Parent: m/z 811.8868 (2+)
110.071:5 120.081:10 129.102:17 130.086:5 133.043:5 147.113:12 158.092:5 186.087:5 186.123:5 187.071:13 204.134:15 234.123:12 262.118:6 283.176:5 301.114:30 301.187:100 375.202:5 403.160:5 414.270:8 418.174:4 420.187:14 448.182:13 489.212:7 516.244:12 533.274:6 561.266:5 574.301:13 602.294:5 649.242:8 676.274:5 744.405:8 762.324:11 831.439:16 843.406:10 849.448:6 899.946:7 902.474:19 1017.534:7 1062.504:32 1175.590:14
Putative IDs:
1. GENFLC[Carbamidomethyl]ASGIC[Carbamidomethyl]IPGK - 99%
Modified residues: carbamidomethylation on C6 and carbamidomethylation on C11 | Backbone bonds with an ion: 12 of 14 | Protein: Atrial natriuretic peptide-converting enzyme (CORIN, Q9Y5Q5) | Taxon: Homo sapiens
Peak assignments: 120.081 [immonium F]; 129.102 [y1-H2O]; 130.086 [y1-NH3]; 133.043 [immonium C(cam)]; 147.113 [y1]; 186.123 [y2-H2O]; 187.071 [b2]; 204.134 [y2]; 234.123 [int(NF-CO)]; 262.118 [int(NF)]; 283.176 [y3-H2O]; 301.114 [b3]; 301.187 [y3]; 375.202 [int(NFL)]; 414.270 [y4]; 418.174 [int(SGIC[Carbamidomethyl])]; 420.187 [a4]; 448.182 [b4]; 533.274 [a5]; 561.266 [b5]; 574.301 [y5]; 744.405 [y7]; 831.439 [y8]; 902.474 [y9]; 1062.504 [y10]; 1175.590 [y11]

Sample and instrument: organism=Homo sapiens. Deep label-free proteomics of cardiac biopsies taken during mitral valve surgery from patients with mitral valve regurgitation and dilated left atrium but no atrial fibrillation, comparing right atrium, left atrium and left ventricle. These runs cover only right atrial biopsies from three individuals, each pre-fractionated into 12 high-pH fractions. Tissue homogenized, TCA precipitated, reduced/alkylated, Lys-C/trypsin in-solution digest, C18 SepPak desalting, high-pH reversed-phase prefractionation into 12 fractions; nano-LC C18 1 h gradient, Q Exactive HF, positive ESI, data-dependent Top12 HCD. The peptides result from digestion with trypsin. Fragmentation | HCD.